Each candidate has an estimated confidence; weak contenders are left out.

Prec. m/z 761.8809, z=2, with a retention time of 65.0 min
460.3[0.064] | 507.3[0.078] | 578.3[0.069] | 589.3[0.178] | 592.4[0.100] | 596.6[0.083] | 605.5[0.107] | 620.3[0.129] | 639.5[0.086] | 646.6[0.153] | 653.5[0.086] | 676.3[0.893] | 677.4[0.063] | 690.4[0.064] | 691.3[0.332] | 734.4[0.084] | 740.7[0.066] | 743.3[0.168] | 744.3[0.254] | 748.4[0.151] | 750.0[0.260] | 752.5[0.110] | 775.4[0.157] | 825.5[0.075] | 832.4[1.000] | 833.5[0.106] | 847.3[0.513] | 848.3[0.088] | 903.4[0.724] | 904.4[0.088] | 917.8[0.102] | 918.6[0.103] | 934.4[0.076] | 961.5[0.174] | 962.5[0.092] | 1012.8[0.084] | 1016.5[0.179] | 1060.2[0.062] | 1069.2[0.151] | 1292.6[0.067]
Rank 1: IMFEIGGVSEDVAR (confidence 90%)
PTMs: none | Chemical formula: C66H107N17O22S | Monoisotopic mass: 1521.7497 Da | Backbone bonds with an ion: 5 of 13
Labelled peaks:
460.3	y4
589.3	y5
676.3	y6
677.4	y6 M+1
691.3	b6
748.4	b7
775.4	y7
832.4	y8
833.5	y8 M+1
847.3	b8
848.3	b8 M+1
934.4	b9

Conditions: Peptides were produced with trypsin as the protease. Precursors were fragmented using CID; instrument: LTQ Orbitrap Velos. Fragment m/z values are accurate only to about 0.5.